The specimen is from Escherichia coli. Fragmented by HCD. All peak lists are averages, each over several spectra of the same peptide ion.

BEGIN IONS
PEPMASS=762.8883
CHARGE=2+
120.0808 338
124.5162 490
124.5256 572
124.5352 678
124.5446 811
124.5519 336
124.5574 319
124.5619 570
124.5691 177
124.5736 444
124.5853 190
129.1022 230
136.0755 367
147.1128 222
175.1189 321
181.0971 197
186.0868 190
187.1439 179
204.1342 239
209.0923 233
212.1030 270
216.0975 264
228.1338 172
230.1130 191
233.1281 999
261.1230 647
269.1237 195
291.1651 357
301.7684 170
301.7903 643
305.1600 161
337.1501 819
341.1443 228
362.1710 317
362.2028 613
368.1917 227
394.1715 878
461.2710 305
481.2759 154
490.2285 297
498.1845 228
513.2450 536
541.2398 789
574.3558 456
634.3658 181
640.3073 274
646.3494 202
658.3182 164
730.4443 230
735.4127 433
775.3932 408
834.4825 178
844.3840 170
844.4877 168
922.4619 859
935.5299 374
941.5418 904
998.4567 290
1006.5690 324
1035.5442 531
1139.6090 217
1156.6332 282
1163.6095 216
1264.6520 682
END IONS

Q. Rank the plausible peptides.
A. PYTQLFEEQITR
Est. probability: 99%

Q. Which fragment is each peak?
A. 233.1281 (a2), 922.4619 (y7), 1264.6520 (y10), 261.1230 (b2), 1035.5442 (y8), 775.3932 (y6), 136.0755 (immonium Y), 120.0808 (immonium F), 175.1189 (y1), 362.1710 (b3), 490.2285 (b4), 1163.6095 (y9), 646.3494 (y5)

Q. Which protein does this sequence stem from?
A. D-alanyl-D-alanine-carboxypeptidase/endopeptidase AmpH (ampH, P0AD70), residues 202 to 213.

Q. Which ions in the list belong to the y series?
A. y1, y5, y6, y7, y8, y9 and y10.

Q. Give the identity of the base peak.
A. The signal at m/z 233.1281 is annotated a2: the first 2 residues (PY), charge 1+, minus CO.

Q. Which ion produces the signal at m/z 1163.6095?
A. Ion: y9. m/z: 1163.6095. Corresponds to the last 9 residues (QLFEEQITR), charge 1+.